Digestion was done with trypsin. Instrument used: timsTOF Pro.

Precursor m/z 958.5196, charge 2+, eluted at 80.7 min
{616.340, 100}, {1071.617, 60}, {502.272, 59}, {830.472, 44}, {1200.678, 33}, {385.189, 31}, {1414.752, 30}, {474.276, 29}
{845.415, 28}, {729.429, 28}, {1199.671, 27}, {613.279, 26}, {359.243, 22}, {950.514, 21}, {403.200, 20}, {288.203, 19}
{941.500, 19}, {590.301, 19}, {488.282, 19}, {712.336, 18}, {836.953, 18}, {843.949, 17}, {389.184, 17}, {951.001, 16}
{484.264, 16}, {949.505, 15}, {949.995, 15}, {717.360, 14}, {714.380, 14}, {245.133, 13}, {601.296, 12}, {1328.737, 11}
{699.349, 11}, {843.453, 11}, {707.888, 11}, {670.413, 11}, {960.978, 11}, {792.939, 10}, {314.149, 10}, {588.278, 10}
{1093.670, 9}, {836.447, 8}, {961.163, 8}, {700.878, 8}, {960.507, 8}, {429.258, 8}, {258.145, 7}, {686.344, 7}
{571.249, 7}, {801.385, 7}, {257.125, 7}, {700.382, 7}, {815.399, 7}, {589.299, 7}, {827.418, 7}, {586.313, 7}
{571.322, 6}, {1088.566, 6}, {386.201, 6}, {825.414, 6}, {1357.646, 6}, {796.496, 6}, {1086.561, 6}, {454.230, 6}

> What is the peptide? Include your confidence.
MLSAVSQQIQTIQEALR (confidence 99%)

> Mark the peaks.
{"288.203": "y2", "359.243": "y3", "488.282": "y4", "616.340": "y5", "729.429": "y6", "830.472": "y7", "1071.617": "y9", "1199.671": "y10", "1414.752": "y12", "707.888": "y12^2+", "792.939": "y14^2+", "836.447": "y15^2+", "245.133": "b2", "403.200": "b4", "502.272": "b5", "589.299": "b6", "717.360": "b7", "845.415": "b8", "1086.561": "b10", "941.500": "y8-NH3", "314.149": "b3-H2O", "385.189": "b4-H2O", "484.264": "b5-H2O", "699.349": "b7-H2O", "827.418": "b8-H2O", "474.276": "a5", "949.505": "prec-H2O^2+", "949.995": "prec-NH3^2+", "257.125": "int QQ", "258.145": "int SAV", "386.201": "int AVSQ", "1200.678": "y10 isotope"}

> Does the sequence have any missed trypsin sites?
No.

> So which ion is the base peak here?
At m/z 616.340 the ion is y5, which denotes the last 5 residues (QEALR), charge 1+.